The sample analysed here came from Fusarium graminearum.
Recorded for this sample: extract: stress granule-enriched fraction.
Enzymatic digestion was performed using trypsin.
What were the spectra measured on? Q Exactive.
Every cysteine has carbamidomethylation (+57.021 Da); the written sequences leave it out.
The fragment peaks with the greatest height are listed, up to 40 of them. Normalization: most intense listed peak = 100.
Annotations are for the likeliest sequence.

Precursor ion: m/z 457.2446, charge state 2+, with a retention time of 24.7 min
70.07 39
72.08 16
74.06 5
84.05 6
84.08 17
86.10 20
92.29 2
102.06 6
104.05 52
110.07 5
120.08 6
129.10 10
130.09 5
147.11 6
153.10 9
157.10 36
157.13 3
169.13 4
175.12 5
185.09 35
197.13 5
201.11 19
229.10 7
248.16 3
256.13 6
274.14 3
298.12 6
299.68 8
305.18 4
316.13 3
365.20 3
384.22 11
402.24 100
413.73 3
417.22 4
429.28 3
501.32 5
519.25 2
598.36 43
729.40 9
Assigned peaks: {"y4": 402.24, "M immonium": 104.05, "y6": 598.36, "P immonium": 70.07, "a2": 157.10, "b2": 185.09, "internal PM-CO": 201.11, "K-NH3 immonium": 84.08, "V immonium": 72.08, "y4-H2O": 384.22, "y1-H2O": 129.10, "y7": 729.40, "y6++": 299.68, "internal PM": 229.10, "internal PGT": 256.13, "y1": 147.11, "b3-H2O": 298.12, "T immonium": 74.06, "internal PV": 197.13, "y1-NH3": 130.09, "y3": 305.18, "internal PV-CO": 169.13, "y2": 248.16, "y7++": 365.20, "b3": 316.13, "y8++": 413.73}
Likeliest peptide: SPMPVPGTK
How sure: 99%
Modifications: none; Chemical formula: C40H68N10O12S; Monoisotopic mass: 912.4739 Da; Mass error: +0.8 ppm; Matched intensity: 85%; Cleavages seen: 7 of 8; Protein: Sterol 14-alpha demethylase CYP51A (CYP51B, I1RBR4); Protein's organism: Gibberella zeae; Precursor neutral mass: 912.475 Da; Residues the ladder does not order: P4-V5